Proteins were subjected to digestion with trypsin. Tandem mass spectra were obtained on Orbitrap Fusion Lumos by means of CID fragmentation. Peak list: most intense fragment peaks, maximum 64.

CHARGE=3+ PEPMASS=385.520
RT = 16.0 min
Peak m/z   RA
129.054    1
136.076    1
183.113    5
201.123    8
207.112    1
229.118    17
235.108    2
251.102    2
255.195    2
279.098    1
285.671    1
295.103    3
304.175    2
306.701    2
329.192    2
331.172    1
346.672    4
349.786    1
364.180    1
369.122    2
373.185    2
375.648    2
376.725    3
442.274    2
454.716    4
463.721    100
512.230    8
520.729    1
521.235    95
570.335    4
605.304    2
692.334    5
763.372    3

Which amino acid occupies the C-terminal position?
K, that is, lysine.

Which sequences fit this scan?
1) IDYASSHYAK, firm

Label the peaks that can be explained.
463.721 -> y8(2+) | 521.235 -> y9(2+) | 229.118 -> b2 | 512.230 -> y9-H2O(2+) | 201.123 -> a2 | 692.334 -> y6 | 346.672 -> y6(2+) | 454.716 -> y8-H2O(2+) | 763.372 -> y7 | 605.304 -> y5 | 373.185 -> y7-H2O(2+) | 235.108 -> internal YA | 251.102 -> internal DY-CO | 207.112 -> internal YA-CO | 279.098 -> internal DY | 136.076 -> imm(Y)

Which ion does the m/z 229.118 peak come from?
The peak at m/z 229.118 comes from b2, that is, the first 2 residues (ID), charge 1+.

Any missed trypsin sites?
No missed sites.

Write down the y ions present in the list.
y5, y6, y7, y8 and y9.